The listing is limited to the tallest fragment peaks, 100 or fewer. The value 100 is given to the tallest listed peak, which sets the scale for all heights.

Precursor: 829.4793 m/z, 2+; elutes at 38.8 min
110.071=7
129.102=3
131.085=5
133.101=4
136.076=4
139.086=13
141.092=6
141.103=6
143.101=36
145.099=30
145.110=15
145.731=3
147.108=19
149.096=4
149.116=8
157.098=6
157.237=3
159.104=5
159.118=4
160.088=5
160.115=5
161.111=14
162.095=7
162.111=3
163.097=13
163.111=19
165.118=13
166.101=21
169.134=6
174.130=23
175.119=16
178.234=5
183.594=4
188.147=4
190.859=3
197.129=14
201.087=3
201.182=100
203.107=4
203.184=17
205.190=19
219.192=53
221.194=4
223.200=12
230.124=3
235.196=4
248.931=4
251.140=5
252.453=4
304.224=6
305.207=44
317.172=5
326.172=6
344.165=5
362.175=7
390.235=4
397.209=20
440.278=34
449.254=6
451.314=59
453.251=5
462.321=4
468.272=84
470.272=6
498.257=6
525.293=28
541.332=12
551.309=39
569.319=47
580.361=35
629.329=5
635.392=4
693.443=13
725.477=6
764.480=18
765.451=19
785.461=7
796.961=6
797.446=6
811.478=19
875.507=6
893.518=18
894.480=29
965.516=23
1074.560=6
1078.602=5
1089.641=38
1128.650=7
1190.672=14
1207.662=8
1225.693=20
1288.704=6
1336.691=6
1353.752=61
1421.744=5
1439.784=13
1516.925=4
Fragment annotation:
* 451.314 = y1
* 580.361 = y2
* 693.443 = y3
* 764.480 = y4
* 893.518 = y5
* 1089.641 = y7
* 1190.672 = y8
* 468.272 = b1
* 569.319 = b2
* 765.451 = b4
* 894.480 = b5
* 965.516 = b6
* 1078.602 = b7
* 1207.662 = b8
* 875.507 = y5-H2O
* 551.309 = b2-H2O
* 440.278 = a1
* 541.332 = a2
* 397.209 = int(PVEA)
* 136.076 = imm Y
Rank 1: [iTRAQ8plex]-YTPVEAIEK[iTRAQ8plex] 0.99
Mods: an iTRAQ 8-plex tag on the N-terminus and an iTRAQ 8-plex tag on K9 | Monoisotopic mass: 1656.9548 Da | Precursor error: -6.5 ppm | Intensity explained: 37% | Bond coverage: 7 of 8 | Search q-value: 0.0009 | Species: Bos taurus | Neutral mass: 1656.944 Da

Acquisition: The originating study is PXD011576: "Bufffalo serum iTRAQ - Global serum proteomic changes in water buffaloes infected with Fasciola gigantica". The material is from Bos taurus. Proteolysis: trypsin. Spectra were recorded on LTQ Orbitrap using HCD fragmentation.